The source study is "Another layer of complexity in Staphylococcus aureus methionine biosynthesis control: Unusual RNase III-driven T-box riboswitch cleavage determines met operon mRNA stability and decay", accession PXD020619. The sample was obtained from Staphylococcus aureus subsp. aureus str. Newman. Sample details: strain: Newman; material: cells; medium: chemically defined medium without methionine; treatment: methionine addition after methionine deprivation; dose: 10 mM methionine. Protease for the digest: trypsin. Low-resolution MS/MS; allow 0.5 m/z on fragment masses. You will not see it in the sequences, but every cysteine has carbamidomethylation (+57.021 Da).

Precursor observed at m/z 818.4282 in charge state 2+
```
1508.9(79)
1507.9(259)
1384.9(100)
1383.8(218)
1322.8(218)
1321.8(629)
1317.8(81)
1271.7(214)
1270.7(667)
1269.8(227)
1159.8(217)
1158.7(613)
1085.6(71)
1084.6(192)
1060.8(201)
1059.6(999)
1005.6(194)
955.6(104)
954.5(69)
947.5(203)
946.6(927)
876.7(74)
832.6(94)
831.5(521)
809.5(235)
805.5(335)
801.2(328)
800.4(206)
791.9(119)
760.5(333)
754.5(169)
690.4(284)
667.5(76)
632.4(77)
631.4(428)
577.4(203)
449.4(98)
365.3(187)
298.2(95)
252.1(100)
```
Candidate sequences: {"KWYVIDAEGQTLGR": "firm, 99%"}
PTMs: none; Formula: C74H114N20O22; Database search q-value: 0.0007; Source protein: Large ribosomal subunit protein uL13 (rplM, A6QJ60); Neutral mass: 1634.842 Da
Interpreted peaks:
- 631.4: y6
- 760.5: y7
- 831.5: y8
- 946.6: y9
- 1059.6: y10
- 1158.7: y11
- 1321.8: y12
- 1507.9: y13
- 754.5: y13^2
- 577.4: b4
- 690.4: b5
- 805.5: b6
- 876.7: b7
- 1005.6: b8
- 298.2: b2-NH3
- 809.5: p-H2O^2
- 632.4: y6 13C
- 832.6: y8 13C
- 947.5: y9 13C
- 1060.8: y10 13C
- 1159.8: y11 13C
- 1322.8: y12 13C
- 1508.9: y13 13C